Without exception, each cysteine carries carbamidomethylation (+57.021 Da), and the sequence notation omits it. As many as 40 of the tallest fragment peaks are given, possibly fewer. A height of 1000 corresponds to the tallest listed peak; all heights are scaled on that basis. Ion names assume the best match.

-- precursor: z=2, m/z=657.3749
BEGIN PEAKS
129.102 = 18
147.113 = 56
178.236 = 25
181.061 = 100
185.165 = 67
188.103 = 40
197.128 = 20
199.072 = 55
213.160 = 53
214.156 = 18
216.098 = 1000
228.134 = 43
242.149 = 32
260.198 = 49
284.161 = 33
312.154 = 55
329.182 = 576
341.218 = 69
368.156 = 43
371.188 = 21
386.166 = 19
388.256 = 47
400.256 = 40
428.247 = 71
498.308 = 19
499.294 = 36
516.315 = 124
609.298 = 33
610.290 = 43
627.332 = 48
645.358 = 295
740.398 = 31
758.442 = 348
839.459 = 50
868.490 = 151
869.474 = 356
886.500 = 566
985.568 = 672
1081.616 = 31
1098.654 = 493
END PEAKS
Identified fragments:
mz,ion
129.102,y(1)-H2O
147.113,y(1)
185.165,internal-LV-CO
188.103,a(2)
199.072,b(2)-NH3
213.160,internal-LV
214.156,internal-QL-CO
216.098,b(2)
228.134,internal-VQ
242.149,internal-QL
260.198,y(2)
312.154,b(3)-NH3
329.182,b(3)
341.218,internal-QLV
368.156,internal-EQQ-H2O
386.166,internal-EQQ
388.256,y(3)
400.256,a(4)
428.247,b(4)
498.308,y(4)-H2O
516.315,y(4)
645.358,y(5)
758.442,y(6)
868.490,y(7)-H2O
869.474,y(7)-NH3
886.500,y(7)
985.568,y(8)
1098.654,y(9)
Sequences that fit:
  SQLVQIEQQLK: 99%
Calculated mass: 1312.7351 Da | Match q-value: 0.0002 | Observed mass: 1312.735 Da | Order not fixed by the main ion series: S1-Q2

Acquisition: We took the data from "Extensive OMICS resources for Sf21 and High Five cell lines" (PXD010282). Organisms in this study: Spodoptera frugiperda and Trichoplusia ni. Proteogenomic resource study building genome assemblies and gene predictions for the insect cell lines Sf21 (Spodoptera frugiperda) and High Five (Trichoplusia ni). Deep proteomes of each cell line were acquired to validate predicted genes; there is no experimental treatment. Peptides were produced with trypsin as the protease. These are deconvoluted peaks, so an ion of higher charge, the precursor included, can appear at its 1+ m/z.